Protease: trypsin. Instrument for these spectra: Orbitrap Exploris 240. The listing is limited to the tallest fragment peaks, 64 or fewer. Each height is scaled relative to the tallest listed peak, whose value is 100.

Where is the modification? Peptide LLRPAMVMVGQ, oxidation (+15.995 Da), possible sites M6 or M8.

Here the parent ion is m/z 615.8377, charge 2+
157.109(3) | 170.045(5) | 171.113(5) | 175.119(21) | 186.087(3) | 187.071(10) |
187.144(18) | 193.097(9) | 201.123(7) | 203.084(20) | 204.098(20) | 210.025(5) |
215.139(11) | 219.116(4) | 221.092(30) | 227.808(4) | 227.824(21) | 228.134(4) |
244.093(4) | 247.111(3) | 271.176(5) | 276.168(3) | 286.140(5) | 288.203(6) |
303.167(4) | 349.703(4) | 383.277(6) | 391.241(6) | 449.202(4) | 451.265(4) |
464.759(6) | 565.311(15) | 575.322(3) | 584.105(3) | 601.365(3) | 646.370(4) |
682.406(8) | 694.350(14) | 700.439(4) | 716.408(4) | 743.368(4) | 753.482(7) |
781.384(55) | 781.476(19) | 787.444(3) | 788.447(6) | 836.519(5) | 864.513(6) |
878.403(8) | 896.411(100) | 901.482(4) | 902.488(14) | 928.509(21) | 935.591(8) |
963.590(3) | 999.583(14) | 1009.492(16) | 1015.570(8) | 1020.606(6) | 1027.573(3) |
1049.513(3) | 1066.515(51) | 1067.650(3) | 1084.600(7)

Agreement with b7^2 at 391.241, b6 at 682.406 and b7 at 781.476 is found for M8 but not for M6. The site is M8, that is, LLRPAMVM(+15.99)VGQ.

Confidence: confident
Marked peaks: 204.10 -> y2; 303.17 -> y3; 383.28 -> b3; 682.41 -> b6; 781.48 -> b7; 391.24 -> b7^2; 928.51 -> b8; 464.76 -> b8^2; 1027.57 -> b9; 1084.60 -> b10; 186.09 -> y2-H2O; 187.07 -> y2-NH3; 286.14 -> y3-NH3; 864.51 -> b8-CH4SO; 1020.61 -> b10-CH4SO; 753.48 -> a7; 999.58 -> a9